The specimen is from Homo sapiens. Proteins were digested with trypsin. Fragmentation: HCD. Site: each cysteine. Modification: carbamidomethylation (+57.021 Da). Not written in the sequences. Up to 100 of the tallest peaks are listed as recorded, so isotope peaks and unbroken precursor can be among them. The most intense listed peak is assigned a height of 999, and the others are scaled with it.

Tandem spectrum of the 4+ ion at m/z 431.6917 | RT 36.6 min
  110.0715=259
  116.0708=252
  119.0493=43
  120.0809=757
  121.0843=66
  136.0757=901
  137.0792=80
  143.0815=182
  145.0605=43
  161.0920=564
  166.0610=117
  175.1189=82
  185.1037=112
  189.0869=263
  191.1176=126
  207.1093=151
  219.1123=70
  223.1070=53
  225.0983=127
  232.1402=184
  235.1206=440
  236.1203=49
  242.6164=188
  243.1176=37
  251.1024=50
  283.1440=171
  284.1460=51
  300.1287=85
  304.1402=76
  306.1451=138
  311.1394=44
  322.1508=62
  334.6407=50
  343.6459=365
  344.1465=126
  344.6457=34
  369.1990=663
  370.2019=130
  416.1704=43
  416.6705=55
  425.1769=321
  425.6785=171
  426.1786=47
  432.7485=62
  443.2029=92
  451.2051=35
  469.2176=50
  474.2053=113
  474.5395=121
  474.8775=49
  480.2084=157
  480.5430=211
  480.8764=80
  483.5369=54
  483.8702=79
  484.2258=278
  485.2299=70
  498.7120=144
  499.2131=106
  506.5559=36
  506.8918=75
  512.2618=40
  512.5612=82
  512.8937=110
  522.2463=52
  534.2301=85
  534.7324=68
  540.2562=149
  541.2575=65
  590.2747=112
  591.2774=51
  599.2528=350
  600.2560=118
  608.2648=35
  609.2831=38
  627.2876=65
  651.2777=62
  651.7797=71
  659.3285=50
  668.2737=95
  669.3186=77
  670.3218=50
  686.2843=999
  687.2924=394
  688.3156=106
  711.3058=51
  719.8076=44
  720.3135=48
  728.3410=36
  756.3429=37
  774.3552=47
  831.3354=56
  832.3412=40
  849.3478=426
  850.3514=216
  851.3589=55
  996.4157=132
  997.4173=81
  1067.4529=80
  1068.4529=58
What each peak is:
imm H: 110.0715
imm F: 120.0809
imm F isotope: 121.0843
imm Y: 136.0757
imm Y isotope: 137.0792
a2: 161.0920
y1: 175.1189
y3^2+: 185.1037
b2: 189.0869
int FA-CO: 191.1176
int FA: 219.1123
int YS-CO: 223.1070
int HS: 225.0983
y2: 232.1402
int PH: 235.1206
y4^2+: 242.6164
y4^2+ isotope: 243.1176
int YS: 251.1024
int FY-CO: 283.1440
int FY-CO isotope: 284.1460
y5^2+: 300.1287
int SPH-H2O: 304.1402
int SFA: 306.1451
int FY: 311.1394
int SPH: 322.1508
y6-H2O^2+: 334.6407
y6^2+: 343.6459
y6^2+ isotope: 344.1465
y6^2+ 2nd isotope: 344.6457
y3: 369.1990
y3 isotope: 370.2019
y7-H2O^2+: 416.1704
y7^2+: 425.1769
y7^2+ isotope: 425.6785
y7^2+ 2nd isotope: 426.1786
int HSFA: 443.2029
int PHSF: 469.2176
y12^3+: 480.2084
y12^3+ isotope: 480.5430
y12^3+ 2nd isotope: 480.8764
y4: 484.2258
y4 isotope: 485.2299
y8^2+: 498.7120
y8^2+ isotope: 499.2131
y13^3+: 512.5612
y13^3+ isotope: 512.8937
y9^2+: 534.2301
y9^2+ isotope: 534.7324
int PHSFA: 540.2562
int PHSFA isotope: 541.2575
y5: 599.2528
y5 isotope: 600.2560
y11^2+: 651.2777
y11^2+ isotope: 651.7797
y6-H2O: 668.2737
y6: 686.2843
y6 isotope: 687.2924
y12^2+: 719.8076
y12^2+ isotope: 720.3135
b7: 728.3410
y7-H2O: 831.3354
y7-H2O isotope: 832.3412
y7: 849.3478
y7 isotope: 850.3514
y7 2nd isotope: 851.3589
y8: 996.4157
y8 isotope: 997.4173
y9: 1067.4529
y9 isotope: 1068.4529
Interpretation: TSPHSFAFYSDDHGR (confidence 99%)
Modified residues: none
Formula: C76H102N22O25
Theoretical neutral mass: 1722.7386 Da
Intensity explained: 84%
Backbone bonds with an ion: 12 of 14
Protein match: Sialidase-4 (NEU4, Q8WWR8)
Residues: 193-207
Species: Homo sapiens
Precursor neutral mass: 1722.738 Da
Order taken from the database: T1-S2, S5-F6